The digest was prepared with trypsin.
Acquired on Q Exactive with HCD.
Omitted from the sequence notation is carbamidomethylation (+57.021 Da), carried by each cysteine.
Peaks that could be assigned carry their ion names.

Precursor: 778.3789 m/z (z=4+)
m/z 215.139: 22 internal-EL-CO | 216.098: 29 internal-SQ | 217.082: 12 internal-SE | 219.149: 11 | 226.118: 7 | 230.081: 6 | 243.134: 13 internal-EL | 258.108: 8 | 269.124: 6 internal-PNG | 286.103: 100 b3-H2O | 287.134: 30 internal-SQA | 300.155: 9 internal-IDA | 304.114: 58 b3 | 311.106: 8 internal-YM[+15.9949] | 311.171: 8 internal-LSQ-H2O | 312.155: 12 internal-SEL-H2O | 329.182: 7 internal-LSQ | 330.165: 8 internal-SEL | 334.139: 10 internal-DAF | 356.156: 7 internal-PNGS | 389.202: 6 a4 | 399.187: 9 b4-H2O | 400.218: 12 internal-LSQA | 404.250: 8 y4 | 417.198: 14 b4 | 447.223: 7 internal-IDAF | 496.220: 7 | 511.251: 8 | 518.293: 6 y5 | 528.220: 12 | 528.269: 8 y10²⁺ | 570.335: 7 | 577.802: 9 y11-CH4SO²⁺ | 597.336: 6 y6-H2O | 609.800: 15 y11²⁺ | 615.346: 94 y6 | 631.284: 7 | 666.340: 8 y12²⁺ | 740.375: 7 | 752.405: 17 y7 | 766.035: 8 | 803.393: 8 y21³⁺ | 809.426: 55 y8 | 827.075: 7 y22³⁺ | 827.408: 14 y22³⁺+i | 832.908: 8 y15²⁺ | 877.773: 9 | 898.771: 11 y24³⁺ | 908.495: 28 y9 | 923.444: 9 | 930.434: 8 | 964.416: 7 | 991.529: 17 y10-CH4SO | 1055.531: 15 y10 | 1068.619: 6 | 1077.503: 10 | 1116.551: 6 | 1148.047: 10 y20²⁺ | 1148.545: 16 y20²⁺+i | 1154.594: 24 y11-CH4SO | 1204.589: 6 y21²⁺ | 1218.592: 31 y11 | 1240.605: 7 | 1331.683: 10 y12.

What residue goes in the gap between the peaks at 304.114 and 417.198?
The interval measures 113.084 and matches leucine or isoleucine (L/I), residue mass 113.084.

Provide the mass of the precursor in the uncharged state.
The m/z less the proton mass (1.00728), all multiplied by 4, is 3109.486 Da.

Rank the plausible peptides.
SSELSQALCDNKIDAFIYM[+15.9949]VGHPNGSIK, probability 0.99

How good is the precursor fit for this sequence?
The calculated value is m/z 778.3785, and the resulting error is +0.5 ppm.